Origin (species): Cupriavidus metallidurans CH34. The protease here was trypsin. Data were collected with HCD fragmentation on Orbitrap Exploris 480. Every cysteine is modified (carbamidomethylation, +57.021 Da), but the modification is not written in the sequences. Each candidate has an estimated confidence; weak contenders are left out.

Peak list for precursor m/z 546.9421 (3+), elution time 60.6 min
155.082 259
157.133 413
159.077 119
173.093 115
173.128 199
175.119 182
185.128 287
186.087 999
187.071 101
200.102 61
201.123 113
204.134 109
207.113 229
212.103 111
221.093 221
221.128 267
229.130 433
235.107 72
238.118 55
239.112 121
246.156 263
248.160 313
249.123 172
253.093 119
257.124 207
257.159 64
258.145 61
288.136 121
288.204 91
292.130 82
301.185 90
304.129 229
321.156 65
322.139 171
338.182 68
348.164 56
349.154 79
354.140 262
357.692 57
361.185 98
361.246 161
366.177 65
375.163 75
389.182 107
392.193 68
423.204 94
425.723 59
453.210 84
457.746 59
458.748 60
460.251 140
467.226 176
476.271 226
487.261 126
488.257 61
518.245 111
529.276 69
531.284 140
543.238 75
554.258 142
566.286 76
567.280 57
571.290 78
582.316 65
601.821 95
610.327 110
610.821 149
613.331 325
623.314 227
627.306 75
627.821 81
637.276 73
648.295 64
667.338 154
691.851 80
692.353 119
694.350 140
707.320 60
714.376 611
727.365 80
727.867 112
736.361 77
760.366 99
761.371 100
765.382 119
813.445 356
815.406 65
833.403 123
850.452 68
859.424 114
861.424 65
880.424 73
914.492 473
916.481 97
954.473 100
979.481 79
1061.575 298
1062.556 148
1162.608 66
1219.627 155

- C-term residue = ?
  K (lysine).

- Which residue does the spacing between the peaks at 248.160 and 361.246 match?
  For a gap of 113.086, the match is leucine or isoleucine (L/I), with residue mass 113.084.

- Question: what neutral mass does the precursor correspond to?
  By the relation M = (m/z − 1.00728) × 3, M is 1637.804 Da.

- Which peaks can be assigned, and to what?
  248.160 = y2 +TK; 361.246 = y3 +I; 476.271 = y4 +D; 613.331 = y5 +H; 714.376 = y6 +T; 357.692 = y6++; 813.445 = y7 +V; 914.492 = y8 +T; 457.746 = y8++; 531.284 = y9++ +F; 1162.608 = y10 +T; 1219.627 = y11 +G; 610.327 = y11++; 691.851 = y12++ +Y; 727.365 = y13++ +A; 186.087 = b3 +GAG; 257.124 = b4 +A; 239.112 = b4-H2O; 707.320 = b8-H2O; 229.130 = a4; 200.102 = int AGA; 292.130 = int GAY; 304.129 = int YGT-H2O; 322.139 = int YGT; 338.182 = int VTH; 354.140 = int THD; 366.177 = int HDI; 453.210 = int VTHD; 467.226 = int THDI; 692.353 = y12++ M+1; 727.867 = y13++ M+1

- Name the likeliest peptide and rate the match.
  GAGAYGTFTVTHDITK
Assignment confidence: confident